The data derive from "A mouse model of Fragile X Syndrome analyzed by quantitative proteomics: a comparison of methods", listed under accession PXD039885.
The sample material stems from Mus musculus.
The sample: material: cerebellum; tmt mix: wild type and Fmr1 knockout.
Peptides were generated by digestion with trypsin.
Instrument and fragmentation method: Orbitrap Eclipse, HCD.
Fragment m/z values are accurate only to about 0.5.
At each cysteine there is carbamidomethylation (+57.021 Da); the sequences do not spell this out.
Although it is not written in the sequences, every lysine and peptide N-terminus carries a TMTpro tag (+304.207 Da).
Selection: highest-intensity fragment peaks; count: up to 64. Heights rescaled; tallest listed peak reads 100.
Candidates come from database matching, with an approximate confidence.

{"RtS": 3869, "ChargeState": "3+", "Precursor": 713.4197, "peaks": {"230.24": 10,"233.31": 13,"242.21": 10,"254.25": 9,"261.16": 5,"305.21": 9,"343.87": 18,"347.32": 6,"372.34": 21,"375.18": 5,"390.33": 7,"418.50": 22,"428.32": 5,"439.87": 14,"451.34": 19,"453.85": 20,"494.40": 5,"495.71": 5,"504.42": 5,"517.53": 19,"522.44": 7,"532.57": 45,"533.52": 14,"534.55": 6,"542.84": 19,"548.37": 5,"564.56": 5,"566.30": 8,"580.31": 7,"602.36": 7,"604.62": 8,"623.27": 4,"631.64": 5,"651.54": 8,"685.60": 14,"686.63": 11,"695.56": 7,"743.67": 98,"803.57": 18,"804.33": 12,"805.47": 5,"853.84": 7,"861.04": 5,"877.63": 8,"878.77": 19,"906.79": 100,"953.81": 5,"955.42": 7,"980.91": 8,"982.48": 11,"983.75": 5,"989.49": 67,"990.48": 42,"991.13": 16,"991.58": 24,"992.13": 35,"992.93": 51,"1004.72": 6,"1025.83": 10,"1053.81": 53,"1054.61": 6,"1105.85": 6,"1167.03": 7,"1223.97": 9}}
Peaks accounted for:
y1 451.34
y2 580.31
y3 651.54
y6++ 517.53
y11++ 803.57
y12++ 861.04
b1 418.50
b7 1105.85
a1 390.33
Candidate: IDTGWLDRLIAEK (99%)
Mass error: -0.9 ppm | Explained intensity: 11% | Bond coverage: 6 of 12 | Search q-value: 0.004 | From protein: Acetyl-CoA carboxylase 1 (Acaca, Q5SWU9)